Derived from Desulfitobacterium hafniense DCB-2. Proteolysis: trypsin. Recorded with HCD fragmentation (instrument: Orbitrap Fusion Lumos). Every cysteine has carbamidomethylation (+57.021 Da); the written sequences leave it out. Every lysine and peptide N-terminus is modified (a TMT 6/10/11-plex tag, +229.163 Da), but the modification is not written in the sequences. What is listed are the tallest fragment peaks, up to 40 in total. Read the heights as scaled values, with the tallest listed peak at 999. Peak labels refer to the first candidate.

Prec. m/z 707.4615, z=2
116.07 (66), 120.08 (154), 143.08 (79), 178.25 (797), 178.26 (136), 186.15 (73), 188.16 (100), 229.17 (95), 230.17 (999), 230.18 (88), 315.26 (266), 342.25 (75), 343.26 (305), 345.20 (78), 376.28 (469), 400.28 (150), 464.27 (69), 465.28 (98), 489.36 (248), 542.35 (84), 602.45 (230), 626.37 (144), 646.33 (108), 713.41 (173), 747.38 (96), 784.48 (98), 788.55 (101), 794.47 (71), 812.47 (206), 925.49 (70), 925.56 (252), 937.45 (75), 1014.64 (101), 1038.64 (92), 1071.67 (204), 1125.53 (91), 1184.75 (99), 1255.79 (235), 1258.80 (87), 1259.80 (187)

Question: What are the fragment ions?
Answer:
intact tag 230.17
a1 315.26
b1 343.26
y1 376.28
b2 400.28
y2 489.36
y3 602.45
b4 626.37
b5 713.41
a6 784.48
y5 788.55
b6-H2O 794.47
b6 812.47
b7 925.56
y7 1014.64
b8 1038.64
y8 1071.67

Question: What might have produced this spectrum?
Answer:
- LGPESVLIK | 99%

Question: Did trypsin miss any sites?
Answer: None were missed.

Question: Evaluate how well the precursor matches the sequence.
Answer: theoretical_mz=707.4577; error=+5.4 ppm.

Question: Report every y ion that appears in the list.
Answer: y1, y2, y3, y5, y7 and y8.

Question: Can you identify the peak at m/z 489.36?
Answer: Ion y2 is the peak at m/z 489.36: the last 2 residues (IK), charge 1+.